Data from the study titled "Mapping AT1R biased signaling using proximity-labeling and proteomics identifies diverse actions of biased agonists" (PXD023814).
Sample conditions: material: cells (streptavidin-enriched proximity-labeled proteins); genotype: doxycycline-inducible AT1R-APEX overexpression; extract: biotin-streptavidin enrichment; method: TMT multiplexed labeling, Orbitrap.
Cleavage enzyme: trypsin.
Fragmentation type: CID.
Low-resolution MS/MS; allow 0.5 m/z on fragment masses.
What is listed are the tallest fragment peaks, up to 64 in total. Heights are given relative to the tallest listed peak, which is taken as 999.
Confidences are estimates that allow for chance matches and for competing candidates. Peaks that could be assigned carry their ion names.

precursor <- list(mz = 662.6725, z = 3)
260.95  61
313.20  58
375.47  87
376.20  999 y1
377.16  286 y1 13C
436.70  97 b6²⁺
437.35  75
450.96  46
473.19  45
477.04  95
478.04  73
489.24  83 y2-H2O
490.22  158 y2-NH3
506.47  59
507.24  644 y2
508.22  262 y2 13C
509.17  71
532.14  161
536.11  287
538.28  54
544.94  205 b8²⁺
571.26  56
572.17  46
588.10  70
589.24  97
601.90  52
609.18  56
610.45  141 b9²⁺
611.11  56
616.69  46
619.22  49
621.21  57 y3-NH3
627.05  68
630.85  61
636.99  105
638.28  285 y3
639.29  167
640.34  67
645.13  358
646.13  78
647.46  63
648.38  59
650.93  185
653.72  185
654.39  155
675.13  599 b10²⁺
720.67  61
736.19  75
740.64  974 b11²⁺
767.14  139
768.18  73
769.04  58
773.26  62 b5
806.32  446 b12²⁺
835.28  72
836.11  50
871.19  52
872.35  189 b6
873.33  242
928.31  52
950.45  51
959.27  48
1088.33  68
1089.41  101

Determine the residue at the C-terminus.
That is lysine (K).

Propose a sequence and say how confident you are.
[+229.1629]-DLSDLVSEMEMMK[+229.1629] (very strong)